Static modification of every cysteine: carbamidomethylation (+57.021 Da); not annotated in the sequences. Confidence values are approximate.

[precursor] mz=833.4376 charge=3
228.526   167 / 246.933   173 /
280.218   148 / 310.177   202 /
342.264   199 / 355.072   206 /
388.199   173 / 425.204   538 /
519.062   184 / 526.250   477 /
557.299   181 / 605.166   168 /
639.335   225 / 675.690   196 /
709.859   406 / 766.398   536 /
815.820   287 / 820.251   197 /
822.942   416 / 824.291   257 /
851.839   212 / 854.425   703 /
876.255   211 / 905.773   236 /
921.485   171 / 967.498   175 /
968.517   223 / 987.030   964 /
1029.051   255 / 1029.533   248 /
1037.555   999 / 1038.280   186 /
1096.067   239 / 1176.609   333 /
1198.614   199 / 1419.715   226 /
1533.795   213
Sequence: VGGIGTGGGMIQGLGYLLSQITDYK (0.90)
Elemental formula: C111H180N28O35S
Error: +0.9 ppm
Protein: Type II pantothenate kinase (coaW, Q99SC8)
Position in protein: 114-138
Organism: Staphylococcus aureus
Residues the ladder does not order: V1-L14, G15-L17, S19-Q20, Y24-K25
Assigned peaks:
310.177 → y(2)
425.204 → y(3)
526.250 → y(4)
639.335 → y(5)
854.425 → y(7)
967.498 → y(8)
1198.614 → b(14)

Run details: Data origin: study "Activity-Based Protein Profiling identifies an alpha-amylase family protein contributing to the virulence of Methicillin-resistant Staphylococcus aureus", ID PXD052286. Biological source: Staphylococcus aureus. The sample: strain: USA300 JE2; material: cells; medium: tryptic soy agar with 100 mM MgCl2; time: 24 h growth; extract: streptavidin enrichment of probe-labelled proteins. Digest: trypsin. The instrument was LTQ Orbitrap, and the fragmentation method was CID.